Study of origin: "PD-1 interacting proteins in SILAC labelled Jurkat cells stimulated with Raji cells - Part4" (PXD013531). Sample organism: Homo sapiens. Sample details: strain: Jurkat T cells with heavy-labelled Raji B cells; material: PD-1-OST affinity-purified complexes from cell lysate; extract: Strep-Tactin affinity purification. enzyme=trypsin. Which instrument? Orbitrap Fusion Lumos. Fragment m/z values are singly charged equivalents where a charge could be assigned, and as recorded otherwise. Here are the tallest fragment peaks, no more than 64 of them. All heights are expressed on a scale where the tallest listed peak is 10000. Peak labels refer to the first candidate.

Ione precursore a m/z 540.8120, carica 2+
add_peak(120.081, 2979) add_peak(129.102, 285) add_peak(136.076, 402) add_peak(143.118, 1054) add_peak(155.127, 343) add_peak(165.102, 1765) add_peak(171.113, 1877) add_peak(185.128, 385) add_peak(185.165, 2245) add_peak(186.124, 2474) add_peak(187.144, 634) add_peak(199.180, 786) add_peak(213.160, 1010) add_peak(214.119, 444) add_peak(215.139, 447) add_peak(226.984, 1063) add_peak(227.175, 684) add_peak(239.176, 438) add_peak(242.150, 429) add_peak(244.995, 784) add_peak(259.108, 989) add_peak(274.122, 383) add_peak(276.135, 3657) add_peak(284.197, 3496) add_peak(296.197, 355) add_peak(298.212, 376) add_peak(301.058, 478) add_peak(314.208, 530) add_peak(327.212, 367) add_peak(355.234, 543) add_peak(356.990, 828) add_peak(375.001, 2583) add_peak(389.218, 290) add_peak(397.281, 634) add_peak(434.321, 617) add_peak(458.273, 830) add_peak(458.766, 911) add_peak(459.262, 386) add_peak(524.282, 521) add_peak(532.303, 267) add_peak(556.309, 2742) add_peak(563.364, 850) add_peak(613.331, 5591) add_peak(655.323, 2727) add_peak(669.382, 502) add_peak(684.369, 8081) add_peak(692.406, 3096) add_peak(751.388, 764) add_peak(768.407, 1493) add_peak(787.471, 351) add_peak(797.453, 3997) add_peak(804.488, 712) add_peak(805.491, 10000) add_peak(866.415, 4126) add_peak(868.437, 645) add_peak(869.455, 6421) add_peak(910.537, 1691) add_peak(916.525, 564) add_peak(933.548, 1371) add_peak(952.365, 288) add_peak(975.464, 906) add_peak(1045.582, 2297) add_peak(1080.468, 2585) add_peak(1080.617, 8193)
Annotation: 155.127: y1+ +K(+8.01), 434.321: y3+ +LR(+10.01), 563.364: y4+ +E, 692.406: y5+ +E, 805.491: y6+ +L, 933.548: y7+ +Q, 276.135: b2+ +FQ, 389.218: b3+ +L, 916.525: y7-NH3+, 458.273: y7-H2O++, 458.766: y7-NH3++, 259.108: b2-NH3+, 532.303: p-NH3++, 1080.617: p+, 120.081: immonium F
Shortlist:
  FQLEELR(+10.01)K(+8.01) | 0.99
Modifications: a heavy SILAC label on R7 and a heavy SILAC label on K8
Calculated monoisotopic mass: 1079.6094 Da
Precursor error: +0.0 ppm
Intensity explained: 32%
Bond coverage: 6 of 7
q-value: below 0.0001
Source protein: Ataxin-2-like protein (ATXN2L, Q8WWM7)
Taxon: Homo sapiens